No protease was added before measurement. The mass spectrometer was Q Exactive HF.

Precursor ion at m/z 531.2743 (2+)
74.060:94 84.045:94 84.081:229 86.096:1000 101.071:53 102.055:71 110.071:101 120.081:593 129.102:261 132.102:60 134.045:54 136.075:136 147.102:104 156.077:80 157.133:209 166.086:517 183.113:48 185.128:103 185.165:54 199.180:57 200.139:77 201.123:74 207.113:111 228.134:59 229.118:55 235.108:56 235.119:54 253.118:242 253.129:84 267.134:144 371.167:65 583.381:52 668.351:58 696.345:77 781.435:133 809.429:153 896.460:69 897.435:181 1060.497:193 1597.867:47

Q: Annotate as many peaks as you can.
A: y1 = 166.086 | y2 = 253.118 | b2 = 235.108 | b6 = 696.345 | b7 = 809.429 | b8 = 896.460 | a2 = 207.113 | a6 = 668.351 | a7 = 781.435 | LS-H2O internal = 183.113 | LS internal = 201.123 | L/I immonium = 86.096 | F immonium = 120.081

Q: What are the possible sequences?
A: FSSRAFLSF (prob. 0.99)